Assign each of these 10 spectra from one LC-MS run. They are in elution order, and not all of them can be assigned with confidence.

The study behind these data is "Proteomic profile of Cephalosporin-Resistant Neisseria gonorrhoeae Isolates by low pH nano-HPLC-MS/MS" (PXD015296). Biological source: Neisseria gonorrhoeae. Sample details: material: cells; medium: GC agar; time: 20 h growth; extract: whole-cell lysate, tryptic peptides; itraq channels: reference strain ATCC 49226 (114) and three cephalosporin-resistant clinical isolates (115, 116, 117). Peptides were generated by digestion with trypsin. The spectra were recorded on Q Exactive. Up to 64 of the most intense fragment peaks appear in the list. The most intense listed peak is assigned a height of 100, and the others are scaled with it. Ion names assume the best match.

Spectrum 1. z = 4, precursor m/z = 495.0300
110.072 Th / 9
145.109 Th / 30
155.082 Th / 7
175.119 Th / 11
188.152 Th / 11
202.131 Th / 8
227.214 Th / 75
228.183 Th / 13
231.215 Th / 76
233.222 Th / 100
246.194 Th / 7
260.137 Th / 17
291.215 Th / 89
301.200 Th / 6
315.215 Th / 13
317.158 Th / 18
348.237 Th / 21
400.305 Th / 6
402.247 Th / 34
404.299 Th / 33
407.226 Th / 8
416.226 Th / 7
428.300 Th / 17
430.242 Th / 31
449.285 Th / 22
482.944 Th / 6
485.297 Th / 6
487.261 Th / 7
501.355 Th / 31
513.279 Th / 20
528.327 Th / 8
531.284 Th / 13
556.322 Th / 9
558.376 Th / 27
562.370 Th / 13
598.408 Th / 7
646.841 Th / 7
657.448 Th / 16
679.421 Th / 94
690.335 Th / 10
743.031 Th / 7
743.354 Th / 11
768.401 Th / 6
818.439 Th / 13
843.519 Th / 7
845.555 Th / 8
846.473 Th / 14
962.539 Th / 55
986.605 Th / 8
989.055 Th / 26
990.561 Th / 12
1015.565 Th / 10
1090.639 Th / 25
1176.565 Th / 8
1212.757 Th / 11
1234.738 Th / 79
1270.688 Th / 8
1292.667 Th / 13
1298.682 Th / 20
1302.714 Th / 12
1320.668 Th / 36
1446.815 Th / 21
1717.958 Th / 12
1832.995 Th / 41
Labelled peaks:
291.22  y1
404.30  y2
501.36  y3
558.38  y4
657.45  y5
962.54  y8
1234.74  y9
1446.82  y11
482.94  y11+++
1717.96  y14
260.14  b1
317.16  b2
430.24  b3
531.28  b4
1015.57  b7
1320.67  b10
513.28  b4-H2O
402.25  a3
1292.67  a10
989.06  parent++
145.11  intact tag
Rank 1: (itraq4)-DGITPDK(itraq4)PGEVGPIK(itraq4), carrying a sodium ion in place of a proton (+21.982 Da) at an undetermined site
Estimated probability: 90%

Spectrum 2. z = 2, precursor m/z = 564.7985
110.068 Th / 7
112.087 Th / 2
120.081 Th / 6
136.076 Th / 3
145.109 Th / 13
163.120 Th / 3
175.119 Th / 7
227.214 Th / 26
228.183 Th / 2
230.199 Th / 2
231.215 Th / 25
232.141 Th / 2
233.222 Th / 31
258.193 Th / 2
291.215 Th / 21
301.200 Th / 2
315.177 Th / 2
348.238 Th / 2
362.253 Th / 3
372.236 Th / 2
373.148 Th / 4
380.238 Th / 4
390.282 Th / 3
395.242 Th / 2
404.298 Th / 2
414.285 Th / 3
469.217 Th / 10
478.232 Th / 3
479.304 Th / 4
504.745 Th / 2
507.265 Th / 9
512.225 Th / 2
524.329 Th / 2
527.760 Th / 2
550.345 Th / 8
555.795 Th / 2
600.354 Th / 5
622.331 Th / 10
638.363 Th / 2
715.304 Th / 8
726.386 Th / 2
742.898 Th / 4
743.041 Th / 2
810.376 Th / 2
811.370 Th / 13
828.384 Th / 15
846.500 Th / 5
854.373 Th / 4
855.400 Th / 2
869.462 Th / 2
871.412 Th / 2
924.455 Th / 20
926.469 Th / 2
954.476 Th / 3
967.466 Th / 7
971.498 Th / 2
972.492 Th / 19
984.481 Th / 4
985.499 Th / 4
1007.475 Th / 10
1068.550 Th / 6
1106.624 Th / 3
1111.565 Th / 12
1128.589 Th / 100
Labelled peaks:
175.12  y1
232.14  y2
507.27  y4
871.41  y8
258.19  b1
372.24  b3
622.33  b5
954.48  b8
854.37  y8-NH3
230.20  a1
555.80  parent-H2O++
1128.59  parent
112.09  R-NH3 immonium
120.08  F immonium
145.11  intact tag
Rank 1: (itraq4)-IGGLDFQGR + a sodium ion in place of a proton (+21.982 Da) (site open)
Estimated probability: 40%

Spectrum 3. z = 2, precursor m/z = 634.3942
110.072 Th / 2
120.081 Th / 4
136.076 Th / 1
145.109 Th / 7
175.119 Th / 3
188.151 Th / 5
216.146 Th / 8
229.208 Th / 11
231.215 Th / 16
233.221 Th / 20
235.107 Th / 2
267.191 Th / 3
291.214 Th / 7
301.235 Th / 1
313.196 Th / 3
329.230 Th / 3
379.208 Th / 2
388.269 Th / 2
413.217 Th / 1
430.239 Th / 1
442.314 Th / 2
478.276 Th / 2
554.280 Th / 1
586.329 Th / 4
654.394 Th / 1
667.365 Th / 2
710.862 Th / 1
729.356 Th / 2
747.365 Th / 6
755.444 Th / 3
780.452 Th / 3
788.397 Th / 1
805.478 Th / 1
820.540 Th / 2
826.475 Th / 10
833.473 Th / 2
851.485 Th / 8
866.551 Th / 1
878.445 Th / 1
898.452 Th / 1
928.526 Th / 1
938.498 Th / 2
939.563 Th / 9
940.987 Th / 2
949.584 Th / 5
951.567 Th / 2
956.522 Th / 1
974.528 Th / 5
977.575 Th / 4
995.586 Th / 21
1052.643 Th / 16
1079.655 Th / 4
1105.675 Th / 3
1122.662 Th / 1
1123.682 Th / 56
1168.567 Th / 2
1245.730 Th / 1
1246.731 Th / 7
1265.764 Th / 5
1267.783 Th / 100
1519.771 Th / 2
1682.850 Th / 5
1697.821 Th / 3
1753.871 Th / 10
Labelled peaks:
291.21  y1
654.39  y4
755.44  y5
826.48  y6
939.56  y7
1052.64  y8
216.15  b1
329.23  b2
442.31  b3
977.58  b8
188.15  a1
301.24  a2
949.58  a8
1267.78  parent
145.11  intact tag
Rank 1: (itraq4)-AILATIVEK(itraq4) with a sodium ion in place of a proton (+21.982 Da); the site is not settled
Estimated probability: 90%

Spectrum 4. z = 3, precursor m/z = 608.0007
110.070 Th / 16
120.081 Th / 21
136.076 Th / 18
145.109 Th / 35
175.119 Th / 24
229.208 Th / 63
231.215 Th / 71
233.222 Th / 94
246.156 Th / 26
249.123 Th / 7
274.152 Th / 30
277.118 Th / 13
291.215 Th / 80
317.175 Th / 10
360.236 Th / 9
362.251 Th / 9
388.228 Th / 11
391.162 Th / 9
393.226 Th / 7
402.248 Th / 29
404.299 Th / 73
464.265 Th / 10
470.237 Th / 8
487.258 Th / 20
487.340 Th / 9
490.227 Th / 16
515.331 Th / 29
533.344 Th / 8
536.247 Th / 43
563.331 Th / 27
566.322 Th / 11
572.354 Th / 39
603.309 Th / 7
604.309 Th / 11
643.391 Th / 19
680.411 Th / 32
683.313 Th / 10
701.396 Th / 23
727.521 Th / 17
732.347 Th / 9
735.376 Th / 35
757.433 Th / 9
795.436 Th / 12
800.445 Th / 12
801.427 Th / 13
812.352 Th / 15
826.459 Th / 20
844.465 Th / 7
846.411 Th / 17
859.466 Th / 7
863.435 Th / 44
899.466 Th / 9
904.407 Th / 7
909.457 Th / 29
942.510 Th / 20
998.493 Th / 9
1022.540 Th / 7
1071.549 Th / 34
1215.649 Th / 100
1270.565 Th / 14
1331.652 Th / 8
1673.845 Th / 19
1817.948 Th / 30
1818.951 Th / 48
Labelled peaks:
175.12  y1
246.16  y2
393.23  y3
464.27  y4
563.33  y5
735.38  y7
863.44  y8
402.25  b3
515.33  b4
572.35  b5
643.39  b6
757.43  b7
844.47  b8
846.41  y8-NH3
826.46  b8-H2O
487.34  a4
120.08  F immonium
145.11  intact tag
Rank 1: (itraq4)-VTGIGANSIQGDVAFAR with an M+2 precursor
Estimated probability: 99%

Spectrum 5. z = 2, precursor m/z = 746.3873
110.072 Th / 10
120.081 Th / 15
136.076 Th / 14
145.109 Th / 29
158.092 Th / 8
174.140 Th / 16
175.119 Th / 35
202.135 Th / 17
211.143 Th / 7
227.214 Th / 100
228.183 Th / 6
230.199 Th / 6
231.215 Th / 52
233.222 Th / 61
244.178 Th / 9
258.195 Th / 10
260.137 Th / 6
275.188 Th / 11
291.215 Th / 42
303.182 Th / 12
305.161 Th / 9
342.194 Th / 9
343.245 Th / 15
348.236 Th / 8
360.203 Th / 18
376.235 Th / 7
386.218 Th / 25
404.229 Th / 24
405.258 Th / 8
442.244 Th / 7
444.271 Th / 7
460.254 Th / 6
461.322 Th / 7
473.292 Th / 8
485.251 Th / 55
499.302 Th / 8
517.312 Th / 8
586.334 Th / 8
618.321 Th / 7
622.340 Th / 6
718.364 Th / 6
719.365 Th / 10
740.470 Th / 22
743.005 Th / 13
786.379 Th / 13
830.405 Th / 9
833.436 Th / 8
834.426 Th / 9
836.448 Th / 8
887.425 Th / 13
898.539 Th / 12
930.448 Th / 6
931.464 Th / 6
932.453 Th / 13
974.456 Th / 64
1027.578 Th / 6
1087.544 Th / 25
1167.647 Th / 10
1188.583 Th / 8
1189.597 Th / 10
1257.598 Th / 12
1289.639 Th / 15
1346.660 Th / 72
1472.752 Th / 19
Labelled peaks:
175.12  y1
485.25  y3
786.38  y6
887.43  y7
974.46  y8
1087.54  y9
1188.58  y10
1289.64  y11
303.18  b2
404.23  b3
517.31  b4
158.09  y1-NH3
305.16  y2-NH3
386.22  b3-H2O
499.30  b4-H2O
586.33  b5-H2O
275.19  a2
376.24  a3
120.08  F immonium
136.08  Y immonium
145.11  intact tag
1189.60  y10 isotope
Rank 1: (itraq4)-GTTISTVSDYFR with an M+1 precursor
Estimated probability: 99%

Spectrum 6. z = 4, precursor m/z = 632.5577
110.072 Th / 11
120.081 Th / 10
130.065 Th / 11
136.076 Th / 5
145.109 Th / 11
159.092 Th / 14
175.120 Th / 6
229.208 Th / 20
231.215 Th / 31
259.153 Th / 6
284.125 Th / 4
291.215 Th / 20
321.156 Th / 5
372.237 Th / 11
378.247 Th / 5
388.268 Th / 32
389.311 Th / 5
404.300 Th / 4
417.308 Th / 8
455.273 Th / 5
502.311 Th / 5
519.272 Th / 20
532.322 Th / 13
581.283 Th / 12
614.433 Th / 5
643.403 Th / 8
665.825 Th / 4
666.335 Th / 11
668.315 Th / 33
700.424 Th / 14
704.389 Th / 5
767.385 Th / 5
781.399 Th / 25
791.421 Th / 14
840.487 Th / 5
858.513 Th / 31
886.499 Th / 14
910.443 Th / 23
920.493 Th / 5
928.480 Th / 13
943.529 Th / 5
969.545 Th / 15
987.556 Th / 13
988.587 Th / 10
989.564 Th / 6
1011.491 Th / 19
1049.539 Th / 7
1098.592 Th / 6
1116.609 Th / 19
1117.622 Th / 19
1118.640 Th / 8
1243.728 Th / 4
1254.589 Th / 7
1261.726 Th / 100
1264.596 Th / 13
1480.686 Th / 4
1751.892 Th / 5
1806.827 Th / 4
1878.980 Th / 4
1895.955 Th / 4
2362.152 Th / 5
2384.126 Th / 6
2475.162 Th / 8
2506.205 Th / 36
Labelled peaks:
291.22  y1
388.27  y2
502.31  y3
704.39  y5
791.42  y6
928.48  y7
665.83  y11++
259.15  b1
372.24  b2
519.27  b3
666.34  b4
767.39  b5
455.27  b3-CH4SO
110.07  H immonium
120.08  F immonium
145.11  intact tag
Rank 1: (itraq4)-NLM(ox)FTTDNVGDVMHSAMNPK(itraq4) with an M+1 precursor
Estimated probability: 95%

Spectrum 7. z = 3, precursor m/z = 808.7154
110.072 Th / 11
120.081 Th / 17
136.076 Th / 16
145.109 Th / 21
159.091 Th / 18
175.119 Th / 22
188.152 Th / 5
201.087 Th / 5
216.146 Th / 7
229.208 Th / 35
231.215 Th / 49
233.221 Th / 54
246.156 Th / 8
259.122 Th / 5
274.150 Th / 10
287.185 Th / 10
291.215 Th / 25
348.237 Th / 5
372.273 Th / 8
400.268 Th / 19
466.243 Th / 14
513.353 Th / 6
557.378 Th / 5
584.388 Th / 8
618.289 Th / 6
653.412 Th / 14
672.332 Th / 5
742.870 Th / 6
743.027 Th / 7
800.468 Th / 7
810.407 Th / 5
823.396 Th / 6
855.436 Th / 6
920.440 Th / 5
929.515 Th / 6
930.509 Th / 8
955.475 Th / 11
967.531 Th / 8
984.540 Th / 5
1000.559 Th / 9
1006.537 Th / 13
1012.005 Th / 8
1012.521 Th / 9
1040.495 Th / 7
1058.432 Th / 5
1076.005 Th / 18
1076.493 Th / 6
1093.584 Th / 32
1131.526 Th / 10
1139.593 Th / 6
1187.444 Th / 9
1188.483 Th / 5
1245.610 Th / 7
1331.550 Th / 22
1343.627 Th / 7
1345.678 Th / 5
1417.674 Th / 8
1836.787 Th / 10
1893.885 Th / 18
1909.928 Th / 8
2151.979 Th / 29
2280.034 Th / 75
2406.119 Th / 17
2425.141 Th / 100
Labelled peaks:
175.12  y1
930.51  y8
1093.58  y9
672.33  y11++
1893.89  y16
1040.50  y18++
1076.01  y19++
274.15  b1
618.29  b5
1331.55  b11
246.16  a1
136.08  Y immonium
159.09  W immonium
145.11  intact tag
Rank 1: (itraq4)-EAGESYGWGLDYGNTALLWR with a sodium ion in place of a proton (+21.982 Da); the site is not settled
Estimated probability: 40%

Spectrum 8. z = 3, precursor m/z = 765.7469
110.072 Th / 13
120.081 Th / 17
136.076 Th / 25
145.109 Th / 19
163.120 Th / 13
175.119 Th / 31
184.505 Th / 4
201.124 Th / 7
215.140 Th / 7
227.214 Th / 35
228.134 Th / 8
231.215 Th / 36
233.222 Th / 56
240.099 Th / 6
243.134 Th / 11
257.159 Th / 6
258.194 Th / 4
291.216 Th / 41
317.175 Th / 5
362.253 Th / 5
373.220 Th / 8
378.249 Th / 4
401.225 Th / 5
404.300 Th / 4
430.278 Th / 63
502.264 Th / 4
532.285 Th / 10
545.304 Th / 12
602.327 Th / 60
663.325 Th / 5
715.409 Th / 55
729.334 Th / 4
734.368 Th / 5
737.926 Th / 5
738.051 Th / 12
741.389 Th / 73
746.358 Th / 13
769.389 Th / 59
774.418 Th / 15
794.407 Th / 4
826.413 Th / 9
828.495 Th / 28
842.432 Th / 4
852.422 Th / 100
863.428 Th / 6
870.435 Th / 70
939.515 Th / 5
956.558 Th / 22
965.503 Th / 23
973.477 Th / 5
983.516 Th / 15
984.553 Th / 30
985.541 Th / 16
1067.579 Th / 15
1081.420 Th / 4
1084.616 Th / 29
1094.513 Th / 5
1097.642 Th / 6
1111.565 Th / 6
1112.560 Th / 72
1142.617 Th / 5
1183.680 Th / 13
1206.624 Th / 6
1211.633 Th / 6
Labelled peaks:
175.12  y1
430.28  y4
545.30  y5
602.33  y6
715.41  y7
828.50  y8
956.56  y9
1084.62  y10
1183.68  y11
258.19  b1
373.22  b2
502.26  b3
769.39  b6
870.44  b7
983.52  b8
1112.56  b9
1211.63  b10
257.16  y2-NH3
1067.58  y10-NH3
852.42  b7-H2O
965.50  b8-H2O
741.39  a6
215.14  internal-LT
228.13  internal-VQ
243.13  internal-LE
145.11  intact tag
Rank 1: (itraq4)-LDEN(-nh3)GLTLEVQQLLGDGVVR
Estimated probability: 70%

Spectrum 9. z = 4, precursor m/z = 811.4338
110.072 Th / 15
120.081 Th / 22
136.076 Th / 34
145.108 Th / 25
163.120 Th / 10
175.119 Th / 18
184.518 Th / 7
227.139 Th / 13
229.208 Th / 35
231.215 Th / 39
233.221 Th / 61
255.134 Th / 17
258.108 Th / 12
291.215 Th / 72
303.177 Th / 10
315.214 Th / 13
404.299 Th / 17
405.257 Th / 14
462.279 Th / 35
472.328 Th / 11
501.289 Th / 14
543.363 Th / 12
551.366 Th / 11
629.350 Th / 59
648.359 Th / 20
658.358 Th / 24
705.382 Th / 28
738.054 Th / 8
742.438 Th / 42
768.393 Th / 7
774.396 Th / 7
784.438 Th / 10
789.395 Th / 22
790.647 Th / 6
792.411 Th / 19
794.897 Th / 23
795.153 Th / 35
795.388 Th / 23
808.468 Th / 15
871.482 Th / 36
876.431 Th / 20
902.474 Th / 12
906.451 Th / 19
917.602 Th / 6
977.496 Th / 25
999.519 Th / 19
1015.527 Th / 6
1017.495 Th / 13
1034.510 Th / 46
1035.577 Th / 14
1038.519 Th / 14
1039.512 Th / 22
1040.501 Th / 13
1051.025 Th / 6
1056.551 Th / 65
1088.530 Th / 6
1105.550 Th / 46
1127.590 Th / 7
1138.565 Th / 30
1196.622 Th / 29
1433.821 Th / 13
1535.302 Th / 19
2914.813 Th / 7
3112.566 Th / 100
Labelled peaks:
291.22  y1
404.30  y2
551.37  y3
808.47  y5
1433.82  y12
472.33  b3
543.36  b4
1038.52  b8
120.08  F immonium
136.08  Y immonium
145.11  intact tag
Rank 1: (itraq4)-TLLAN(deam)GC(cam)YVVAEGANMPSTLGAVEQFIK(itraq4)
Estimated probability: 75%
Not ruled out: (itraq4)-TLLANGC(cam)YVVAEGANMPSTLGAVEQFIK(itraq4) with an M+1 precursor - 10%

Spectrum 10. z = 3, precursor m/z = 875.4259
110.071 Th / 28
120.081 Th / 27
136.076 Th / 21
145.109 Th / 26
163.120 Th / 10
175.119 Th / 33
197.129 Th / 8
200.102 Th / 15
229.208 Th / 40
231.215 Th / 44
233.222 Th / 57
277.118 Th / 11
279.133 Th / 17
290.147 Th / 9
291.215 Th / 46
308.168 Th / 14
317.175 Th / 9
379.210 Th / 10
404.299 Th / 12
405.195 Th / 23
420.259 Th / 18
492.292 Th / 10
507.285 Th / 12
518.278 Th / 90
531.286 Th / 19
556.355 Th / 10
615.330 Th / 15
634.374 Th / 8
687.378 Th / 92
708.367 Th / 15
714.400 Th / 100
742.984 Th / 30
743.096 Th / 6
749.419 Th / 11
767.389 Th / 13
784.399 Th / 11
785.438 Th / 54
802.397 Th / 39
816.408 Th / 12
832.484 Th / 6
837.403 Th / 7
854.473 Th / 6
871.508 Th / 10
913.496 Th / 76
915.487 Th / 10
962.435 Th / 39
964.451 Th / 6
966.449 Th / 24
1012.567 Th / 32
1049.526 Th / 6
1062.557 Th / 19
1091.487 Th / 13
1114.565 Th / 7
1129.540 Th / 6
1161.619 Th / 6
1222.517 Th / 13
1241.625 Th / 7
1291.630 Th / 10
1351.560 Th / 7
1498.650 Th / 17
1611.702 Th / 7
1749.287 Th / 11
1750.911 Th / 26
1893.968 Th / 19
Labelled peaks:
175.12  y1
290.15  y2
531.29  y4
687.38  y6
802.40  y7
962.44  y8
1091.49  y9
1222.52  y10
1351.56  y11
1498.65  y12
1611.70  y13
405.20  b2
518.28  b3
615.33  b4
714.40  b5
785.44  b6
913.50  b7
1012.57  b8
784.40  y7-H2O
197.13  internal-PV
200.10  internal-AQ
277.12  internal-FE
120.08  F immonium
145.11  intact tag
Rank 1: (itraq4)-MELPVAQVLFEMEC(cam)N(deam)GVQIDR with an M+1 precursor
Estimated probability: 90%